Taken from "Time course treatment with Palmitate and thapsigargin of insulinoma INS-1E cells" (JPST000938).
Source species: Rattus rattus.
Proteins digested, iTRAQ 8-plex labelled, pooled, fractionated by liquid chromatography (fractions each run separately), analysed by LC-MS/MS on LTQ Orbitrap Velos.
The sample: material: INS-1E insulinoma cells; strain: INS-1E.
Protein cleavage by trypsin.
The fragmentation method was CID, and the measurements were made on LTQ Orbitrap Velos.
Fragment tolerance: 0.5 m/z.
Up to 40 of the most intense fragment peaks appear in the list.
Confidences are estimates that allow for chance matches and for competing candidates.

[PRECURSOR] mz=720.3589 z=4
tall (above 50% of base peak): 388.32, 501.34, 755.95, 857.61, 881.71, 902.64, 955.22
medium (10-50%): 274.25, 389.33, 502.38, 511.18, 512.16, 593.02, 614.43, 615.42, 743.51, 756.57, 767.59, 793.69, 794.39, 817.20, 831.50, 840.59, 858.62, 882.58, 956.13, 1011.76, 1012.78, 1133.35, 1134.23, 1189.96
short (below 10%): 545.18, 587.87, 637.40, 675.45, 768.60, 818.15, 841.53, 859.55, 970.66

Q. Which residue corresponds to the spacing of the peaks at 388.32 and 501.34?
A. With a residue mass of 113.08, leucine or isoleucine (L/I) matches the gap of 113.02.

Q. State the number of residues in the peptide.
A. 21 amino acid residues.

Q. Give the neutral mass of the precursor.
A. With 1.00728 as the proton mass, (m/z − 1.00728) × 4 = 2877.406 Da.

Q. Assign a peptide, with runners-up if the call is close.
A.
  (+304.21)-SHDYTIYSM(+15.99)DVEFINEILNVR | 99%

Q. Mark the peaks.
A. 274.25 y2 +VR, 388.32 y3 +N, 501.34 y4 +L, 614.43 y5 +I, 743.51 y6 +E, 857.61 y7 +N, 970.66 y8 +I, 593.02 b7++, 767.59 b10++ +SM(+15.99)D, 817.20 b11++ +V, 881.71 b12++ +E, 955.22 b13++ +F, 1011.76 b14++ +I, 1133.35 b16++ +NE, 1189.96 b17++ +I, 840.59 y7-NH3, 389.33 y3 isotope, 502.38 y4 isotope, 615.42 y5 isotope, 841.53 y7-NH3 isotope, 858.62 y7 isotope

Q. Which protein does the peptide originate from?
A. Uncharacterized protein C6orf136 homolog (Q6MG12, Rattus norvegicus), residues 23 to 43 (shared; other genes: 2).

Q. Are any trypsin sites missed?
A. None.

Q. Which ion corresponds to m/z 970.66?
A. The peak at m/z 970.66 belongs to y8, i.e. the last 8 residues (INEILNVR), charge 1+.